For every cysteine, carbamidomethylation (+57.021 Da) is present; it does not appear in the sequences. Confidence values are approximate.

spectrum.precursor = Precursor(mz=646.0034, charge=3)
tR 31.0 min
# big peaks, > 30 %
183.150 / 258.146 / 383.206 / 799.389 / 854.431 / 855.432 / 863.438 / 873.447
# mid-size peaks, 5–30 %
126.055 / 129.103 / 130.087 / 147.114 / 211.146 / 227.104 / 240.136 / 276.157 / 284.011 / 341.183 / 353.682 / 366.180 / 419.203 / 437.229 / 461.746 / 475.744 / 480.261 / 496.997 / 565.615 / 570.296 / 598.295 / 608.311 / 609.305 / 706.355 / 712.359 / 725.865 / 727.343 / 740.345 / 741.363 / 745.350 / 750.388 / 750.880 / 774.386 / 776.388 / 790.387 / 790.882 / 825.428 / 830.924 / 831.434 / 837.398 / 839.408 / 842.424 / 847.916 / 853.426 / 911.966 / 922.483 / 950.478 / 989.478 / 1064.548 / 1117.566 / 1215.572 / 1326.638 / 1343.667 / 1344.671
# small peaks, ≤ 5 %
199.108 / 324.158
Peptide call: IPPERPEMLPNRTEEK
Assignment confidence: 90%
Close rivals: none close
Modifications: none | From protein: SH3 domain-containing kinase-binding protein 1 (SH3KBP1, Q96B97) | Taxon: Homo sapiens | Residues whose order the peaks leave open: P3-E4, P6-E7, N11-E14
Assignments: 129.103 = y(1)-H2O; 130.087 = y(1)-NH3; 147.114 = y(1); 183.150 = a(2); 199.108 = internal-PE-CO; 211.146 = b(2); 227.104 = internal-PE; 258.146 = y(2)-H2O; 276.157 = y(2); 324.158 = internal-PPE; 383.206 = internal-PER; 437.229 = y(7)²⁺; 475.744 = b(8)²⁺; 480.261 = internal-PPER; 598.295 = internal-PNRTE; 608.311 = y(15)³⁺; 609.305 = internal-PERPE; 706.355 = internal-PPERPE; 727.343 = internal-PNRTEE; 740.345 = internal-PERPEM; 750.388 = y(12)²⁺; 776.388 = y(6); 830.924 = b(14)²⁺; 854.431 = y(14)-H2O²⁺; 855.432 = y(7)-H2O; 863.438 = y(14)²⁺; 873.447 = y(7); 911.966 = y(15)²⁺; 922.483 = a(8); 950.478 = b(8); 1117.566 = y(9); 1326.638 = y(11)-NH3; 1343.667 = y(11); 1344.671 = y(11) M+1

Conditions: The sample was obtained from Homo sapiens. Proteins were proteolysed with trypsin. Which fragmentation method? HCD.